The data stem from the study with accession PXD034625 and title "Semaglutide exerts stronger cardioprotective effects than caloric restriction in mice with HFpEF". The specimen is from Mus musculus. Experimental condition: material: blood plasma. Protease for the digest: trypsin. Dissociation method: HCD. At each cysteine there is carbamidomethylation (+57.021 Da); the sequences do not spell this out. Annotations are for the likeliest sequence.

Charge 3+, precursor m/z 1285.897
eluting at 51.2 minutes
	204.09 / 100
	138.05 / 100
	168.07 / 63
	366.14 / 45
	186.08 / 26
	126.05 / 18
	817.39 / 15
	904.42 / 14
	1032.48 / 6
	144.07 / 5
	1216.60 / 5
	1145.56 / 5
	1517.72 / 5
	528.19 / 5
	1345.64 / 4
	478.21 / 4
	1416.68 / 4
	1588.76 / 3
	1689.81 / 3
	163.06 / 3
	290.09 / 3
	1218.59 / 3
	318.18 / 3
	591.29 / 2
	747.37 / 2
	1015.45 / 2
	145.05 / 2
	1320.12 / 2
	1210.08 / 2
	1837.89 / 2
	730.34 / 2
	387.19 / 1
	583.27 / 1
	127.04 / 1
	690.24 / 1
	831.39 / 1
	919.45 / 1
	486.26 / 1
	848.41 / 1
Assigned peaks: 318.18 [y3 +GNK] | 478.21 [y4 +C] | 591.29 [y5 +L] | 817.39 [y7 +PE] | 904.42 [y8 +S] | 1032.48 [y9 +Q] | 1145.56 [y10 +L] | 1216.60 [y11 +A] | 1345.64 [y12 +E] | 1416.68 [y13 +A] | 1517.72 [y14 +T] | 1588.76 [y15 +A] | 1689.81 [y16 +T] | 387.19 [b4] | 486.26 [b5 +V] | 747.37 [b7 +NF] | 848.41 [b8 +T] | 919.45 [b9 +A] | 1015.45 [y9-NH3] | 583.27 [b6-NH3] | 730.34 [b7-NH3] | 831.39 [b8-NH3] | 138.05 [HexNAc fragment oxonium] | 144.07 [HexNAc fragment oxonium] | 168.07 [HexNAc-2H2O oxonium] | 186.08 [HexNAc-H2O oxonium] | 204.09 [HexNAc oxonium] | 366.14 [HexHexNAc oxonium] | 528.19 [Hex2HexNAc oxonium] | 1218.59 [Y0 2+] | 1320.12 [Y1 2+]
ID: SLGEVN[Glycan:HexNAc3Hex5]FTATAEALQSPELCGNK
Probability correct: 90%
Modified residues: an N-glycan of composition HexNAc3Hex5 on N6; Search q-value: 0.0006; Species: Mus musculus; Measured neutral mass: 3854.669 Da